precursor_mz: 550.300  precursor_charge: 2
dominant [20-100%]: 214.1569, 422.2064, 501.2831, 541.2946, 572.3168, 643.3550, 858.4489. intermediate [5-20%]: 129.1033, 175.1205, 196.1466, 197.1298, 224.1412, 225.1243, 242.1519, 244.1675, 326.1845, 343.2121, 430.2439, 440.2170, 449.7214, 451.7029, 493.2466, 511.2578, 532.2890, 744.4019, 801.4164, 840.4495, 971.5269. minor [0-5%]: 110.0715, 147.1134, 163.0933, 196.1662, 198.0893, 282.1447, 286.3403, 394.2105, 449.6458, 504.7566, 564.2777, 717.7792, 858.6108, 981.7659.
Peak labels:
175.1205 → y1
343.2121 → y3
430.2439 → y4
501.2831 → y5
572.3168 → y6
643.3550 → y7
744.4019 → y8
801.4164 → y9
858.4489 → y10
971.5269 → y11
242.1519 → b2
326.1845 → y3-NH3
840.4495 → y10-H2O
224.1412 → b2-H2O
225.1243 → b2-NH3
282.1447 → b3-NH3
440.2170 → b5-NH3
511.2578 → b6-NH3
214.1569 → a2
541.2946 → p-H2O^2
Sequence: QLGGTAAASPAR, near certain
Elemental formula: C45H78N16O16 | Share of listed intensity explained: 75% | Backbone bonds with an ion: 10 of 11 | Protein: Adenosylcobinamide kinase (SAMN02745219_00359, A0A1M6B9N3)

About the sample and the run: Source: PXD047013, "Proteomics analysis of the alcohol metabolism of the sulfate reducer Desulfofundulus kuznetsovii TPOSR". The sample originates from Desulfofundulus sp. TPOSR. The digestion used trypsin. Mass spectrometer: Orbitrap Exploris 480. Fragmentation method: HCD.